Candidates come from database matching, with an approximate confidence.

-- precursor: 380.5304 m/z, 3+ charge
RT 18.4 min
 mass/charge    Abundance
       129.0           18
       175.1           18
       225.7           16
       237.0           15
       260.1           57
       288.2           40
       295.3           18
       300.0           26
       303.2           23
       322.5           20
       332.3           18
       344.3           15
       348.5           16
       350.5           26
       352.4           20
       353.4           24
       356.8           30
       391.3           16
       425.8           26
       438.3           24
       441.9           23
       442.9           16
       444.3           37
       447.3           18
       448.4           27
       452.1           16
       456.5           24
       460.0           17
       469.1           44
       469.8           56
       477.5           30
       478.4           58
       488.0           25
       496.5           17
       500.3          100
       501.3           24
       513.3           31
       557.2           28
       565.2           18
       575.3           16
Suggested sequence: HVIQSPSTDR [firm]
Molecular formula: C47H78N16O17
Monoisotopic mass: 1138.5731 Da
Matched intensity: 18%
Protein match: S phase cyclin A-associated protein in the ER (Scaper, F8VQ70)
Location: 180-189
Protein's organism: Mus musculus
Observed mass: 1138.569 Da
Order taken from the database: H1-I3, Q4-S5, P6-S7
Annotation:
175.1 → y1
288.2 → y5++
350.5 → b3
391.3 → y3
425.8 → b8++
478.4 → y4 or b4
575.3 → y5

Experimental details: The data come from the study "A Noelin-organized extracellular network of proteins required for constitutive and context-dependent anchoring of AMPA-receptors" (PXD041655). The study covers Mus musculus and Rattus norvegicus. Sample conditions: method: Orbitrap Elite, nanoLC-MS/MS, CID top-10, positive; genotype: wild type; treatment: affinity purification with anti-GluA1-4 antibody mix. Proteolysis: trypsin. Peptides were fragmented with CID. The fragment scans are low resolution (about ±0.5 m/z).